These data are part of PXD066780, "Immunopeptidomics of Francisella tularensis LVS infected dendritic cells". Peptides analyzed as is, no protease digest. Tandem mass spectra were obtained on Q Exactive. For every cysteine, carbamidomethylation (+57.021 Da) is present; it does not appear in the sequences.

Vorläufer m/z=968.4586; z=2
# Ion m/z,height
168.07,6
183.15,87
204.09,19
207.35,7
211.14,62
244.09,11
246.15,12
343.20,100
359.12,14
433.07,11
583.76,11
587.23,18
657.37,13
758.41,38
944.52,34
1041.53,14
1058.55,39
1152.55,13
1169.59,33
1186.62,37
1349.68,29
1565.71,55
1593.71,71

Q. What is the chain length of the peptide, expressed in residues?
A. The peptide is 17 residues long.

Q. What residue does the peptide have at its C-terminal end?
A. Asparagine [N].

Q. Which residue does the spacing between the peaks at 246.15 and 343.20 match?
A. Observed 97.05, residue mass 97.05, matched to proline (P).

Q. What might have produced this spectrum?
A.
  IDDQDYQNSVTRSAPIN [0.99]

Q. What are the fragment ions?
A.
m/z 246.15: y2
m/z 343.20: y3
m/z 657.37: y6
m/z 758.41: y7
m/z 944.52: y9
m/z 1058.55: y10
m/z 1186.62: y11
m/z 1349.68: y12
m/z 587.23: b5
m/z 1593.71: b14
m/z 1041.53: y10-NH3
m/z 1169.59: y11-NH3
m/z 183.15: internal PI-CO
m/z 211.14: internal PI
m/z 244.09: internal DQ
m/z 359.12: internal DDQ